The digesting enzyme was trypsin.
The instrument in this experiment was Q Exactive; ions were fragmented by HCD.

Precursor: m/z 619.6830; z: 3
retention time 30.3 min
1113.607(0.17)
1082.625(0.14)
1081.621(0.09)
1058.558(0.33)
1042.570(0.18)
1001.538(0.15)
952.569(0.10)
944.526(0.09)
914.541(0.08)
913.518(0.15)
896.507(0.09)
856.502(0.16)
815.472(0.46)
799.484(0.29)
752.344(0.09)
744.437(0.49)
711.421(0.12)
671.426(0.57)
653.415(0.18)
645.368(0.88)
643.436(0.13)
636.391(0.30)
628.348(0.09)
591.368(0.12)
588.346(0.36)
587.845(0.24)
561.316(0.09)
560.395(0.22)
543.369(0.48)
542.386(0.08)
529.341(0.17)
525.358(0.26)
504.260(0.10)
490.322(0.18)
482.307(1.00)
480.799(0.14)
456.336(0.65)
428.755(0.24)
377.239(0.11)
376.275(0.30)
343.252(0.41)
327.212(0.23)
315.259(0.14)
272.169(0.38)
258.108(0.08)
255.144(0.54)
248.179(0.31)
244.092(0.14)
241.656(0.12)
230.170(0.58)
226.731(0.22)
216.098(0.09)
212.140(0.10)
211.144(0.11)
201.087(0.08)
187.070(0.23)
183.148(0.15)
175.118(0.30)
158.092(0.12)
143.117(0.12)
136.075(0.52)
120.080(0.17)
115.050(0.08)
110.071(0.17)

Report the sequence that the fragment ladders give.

Neutral precursor mass: 1856.027 Da, from m/z 619.6830 at charge 3+.

y ions, from the C-terminus, starting at water plus a proton (19.018):
y1 175.118: +156.100 = R
y2 272.169: +97.051 = P
y4 482.307: +210.138 = a gap that could be L/I + P
y5 645.368: +163.061 = Y
y6 744.437: +99.069 = V
y7 815.472: +71.035 = A
y? 1001.538: +186.066 = a gap that could be W, or A + D, or E + G
y? 1058.558: +57.020 = G
Interval from the last y ion to the full peptide (MH+): 798.48 = an unresolved gap

b ladder, starting at 1.007 for a proton, read from the N-terminus:
b1 343.252: +342.245 = L/I with the terminal +229.16
b2 456.336: +113.084 = L/I
b3 543.369: +87.033 = S
b4 671.426: +128.057 = Q
b5 799.484: +128.058 = Q
b6 856.502: +57.018 = G
b7 913.518: +57.016 = G
b8 1042.570: +129.052 = E
b9 1113.607: +71.037 = A

That gives [+229.1629]-LLSQQGGEAVY[gap 210.138]PR; these steps do not settle the rest. Mass does not tell L from I, so L stands for either.

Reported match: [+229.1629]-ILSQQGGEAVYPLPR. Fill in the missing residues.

PL weighs 210.137, for the gap of 210.138.
Whole peptide: calculated 1856.036 Da, measured 1856.027.

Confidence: high
Fragment assignments: 482.307: y4+, 645.368: y5+, 456.336: b2+, 230.170: whole tag, 671.426: b4+, 255.144: y2-NH3+, 136.075: imm. Y, 744.437: y6+, 543.369: b3+, 815.472: y7+, 343.252: b1+, 272.169: y2+, 1058.558: y10+, 175.118: y1+, 799.484: b5+, 525.358: b3-H2O+, 187.070: int GE, 1042.570: b8+, 653.415: b4-H2O+, 1113.607: b9+, 856.502: b6+, 913.518: b7+, 1001.538: y9+, 183.148: int PL-CO, 244.092: int GGE, 315.259: a1+, 643.436: a4+, 158.092: y1-NH3+, 241.656: y4++, 211.144: int PL, 216.098: int SQ, 896.507: b7-NH3+, 628.348: y5-NH3+, 258.108: int GEA, 201.087: int EA, 115.050: int GG